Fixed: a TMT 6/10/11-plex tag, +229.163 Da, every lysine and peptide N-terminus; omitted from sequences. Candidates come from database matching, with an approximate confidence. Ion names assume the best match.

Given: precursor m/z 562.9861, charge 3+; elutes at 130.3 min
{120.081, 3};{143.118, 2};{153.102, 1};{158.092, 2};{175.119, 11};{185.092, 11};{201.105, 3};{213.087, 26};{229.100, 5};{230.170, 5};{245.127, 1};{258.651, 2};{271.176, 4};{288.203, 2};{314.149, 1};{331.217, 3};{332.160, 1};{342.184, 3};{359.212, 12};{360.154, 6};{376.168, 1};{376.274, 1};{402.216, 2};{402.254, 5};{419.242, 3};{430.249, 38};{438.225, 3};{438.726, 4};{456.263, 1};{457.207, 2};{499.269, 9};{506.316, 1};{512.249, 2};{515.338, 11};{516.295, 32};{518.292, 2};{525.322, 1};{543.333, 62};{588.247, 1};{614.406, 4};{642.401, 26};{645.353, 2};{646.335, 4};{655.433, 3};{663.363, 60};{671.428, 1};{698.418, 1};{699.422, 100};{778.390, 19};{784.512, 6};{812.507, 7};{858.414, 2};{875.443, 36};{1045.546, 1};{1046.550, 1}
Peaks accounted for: {"699.422": "b5", "543.333": "b3", "663.363": "y5", "430.249": "b2", "875.443": "y7", "516.295": "y4", "213.087": "int. PD", "642.401": "b4", "778.390": "y6", "359.212": "b1", "515.338": "a3", "185.092": "int. PD-CO", "175.119": "y1", "499.269": "y4-NH3", "812.507": "b6", "360.154": "int. PDF", "784.512": "a6", "402.254": "a2", "229.100": "int. PM", "230.170": "tag ion", "614.406": "a4", "646.335": "y5-NH3", "271.176": "y2-NH3", "120.081": "Imm-F", "419.242": "y3", "331.217": "a1", "438.225": "y7++", "342.184": "int. PML", "201.105": "int. PM-CO", "288.203": "y2", "858.414": "y7-NH3", "258.651": "y4++", "457.207": "int. PDFP", "158.092": "y1-NH3", "402.216": "y3-NH3", "376.168": "int. FPM", "245.127": "int. FP", "1046.550": "y9 isotope", "671.428": "a5", "588.247": "int. PDFPM", "1045.546": "y9", "525.322": "b3-H2O"}
Candidate: EALVGIPDFPMLR
Match confidence: high
Mods: only the fixed ones
Chemical formula: C75[13C]4H128N17[15N]O20S
Calculated monoisotopic mass: 1685.9378 Da
Mass error: -0.8 ppm
Share of listed intensity explained: 96%
Backbone bonds with an ion: 12 of 12
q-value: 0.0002
Protein's organism: Drosophila melanogaster
Order not fixed by the main ion series: none

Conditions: The sample analysed here came from Drosophila melanogaster. Sample conditions: run type: fraction series; strain: w1118; material: thorax (skeletal muscle), male; mixed conditions: age 1 week and 8 weeks; fraction: 1. Proteolytic enzyme: trypsin. The instrument was Orbitrap Fusion, and the fragmentation method was HCD.